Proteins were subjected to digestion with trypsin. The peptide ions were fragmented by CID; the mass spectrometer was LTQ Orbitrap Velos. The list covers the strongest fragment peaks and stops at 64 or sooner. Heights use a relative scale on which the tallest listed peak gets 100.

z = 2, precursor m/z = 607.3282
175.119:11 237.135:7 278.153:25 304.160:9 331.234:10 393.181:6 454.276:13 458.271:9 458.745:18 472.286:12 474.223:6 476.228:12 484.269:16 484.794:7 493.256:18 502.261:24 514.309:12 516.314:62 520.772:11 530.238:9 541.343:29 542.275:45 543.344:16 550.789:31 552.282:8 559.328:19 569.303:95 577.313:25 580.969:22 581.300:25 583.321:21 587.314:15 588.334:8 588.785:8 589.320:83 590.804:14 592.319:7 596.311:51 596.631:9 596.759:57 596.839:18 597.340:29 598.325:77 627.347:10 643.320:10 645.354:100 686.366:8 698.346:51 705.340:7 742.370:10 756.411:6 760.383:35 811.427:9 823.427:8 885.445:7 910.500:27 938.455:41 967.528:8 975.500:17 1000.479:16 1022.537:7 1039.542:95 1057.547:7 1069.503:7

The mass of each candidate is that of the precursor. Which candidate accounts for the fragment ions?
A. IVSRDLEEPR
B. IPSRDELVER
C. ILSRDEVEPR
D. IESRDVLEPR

Answer: B

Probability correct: 0.99
Assigned peaks:
* 175.12 = y1
* 304.16 = y2
* 454.28 = b4
* 458.75 = y7^2
* 493.26 = y8-18^2
* 502.26 = y8^2
* 516.31 = y4
* 542.28 = y9-17^2
* 550.79 = y9^2
* 552.28 = b5-17
* 569.30 = b5
* 598.33 = precursor-18^2
* 627.35 = y5-18
* 645.35 = y5
* 698.35 = b6
* 742.37 = y6-18
* 760.38 = y6
* 811.43 = b7
* 910.50 = b8
* 1039.54 = b9